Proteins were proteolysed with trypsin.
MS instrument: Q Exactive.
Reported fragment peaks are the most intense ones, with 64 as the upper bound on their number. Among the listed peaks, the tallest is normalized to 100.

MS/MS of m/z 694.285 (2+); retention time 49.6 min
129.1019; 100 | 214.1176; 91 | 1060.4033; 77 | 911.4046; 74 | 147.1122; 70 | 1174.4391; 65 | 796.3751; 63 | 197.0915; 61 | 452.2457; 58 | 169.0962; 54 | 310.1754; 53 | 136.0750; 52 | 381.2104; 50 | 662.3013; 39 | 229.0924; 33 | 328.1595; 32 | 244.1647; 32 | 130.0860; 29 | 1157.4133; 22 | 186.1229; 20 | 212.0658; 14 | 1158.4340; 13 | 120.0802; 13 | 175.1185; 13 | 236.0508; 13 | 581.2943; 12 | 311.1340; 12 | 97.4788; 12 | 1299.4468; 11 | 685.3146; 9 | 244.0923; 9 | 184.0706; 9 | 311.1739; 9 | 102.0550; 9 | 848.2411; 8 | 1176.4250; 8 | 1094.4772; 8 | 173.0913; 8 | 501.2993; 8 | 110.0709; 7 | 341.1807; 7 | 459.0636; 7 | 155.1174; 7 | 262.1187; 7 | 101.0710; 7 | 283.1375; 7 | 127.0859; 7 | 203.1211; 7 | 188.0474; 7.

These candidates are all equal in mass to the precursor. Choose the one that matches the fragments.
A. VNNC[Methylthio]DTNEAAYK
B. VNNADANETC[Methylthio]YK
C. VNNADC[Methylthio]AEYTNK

A - VNNC[Methylthio]DTNEAAYK. b and y ions that find a matching peak: 11 for A, 6 for B and 5 for C.

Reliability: very strong, 99%
Peak identities: 129.1019 y1-H2O | 214.1176 b2 | 1060.4033 y9 | 911.4046 y8 | 147.1122 y1 | 1174.4391 y10 | 796.3751 y7 | 197.0915 b2-NH3 | 452.2457 y4 | 310.1754 y2 | 136.0750 Imm-Y | 381.2104 y3 | 229.0924 internal NN | 328.1595 b3 | 130.0860 y1-NH3 | 1157.4133 y10-NH3 | 186.1229 a2 | 581.2943 y5 | 311.1340 b3-NH3 | 244.0923 internal NE | 102.0550 Imm-E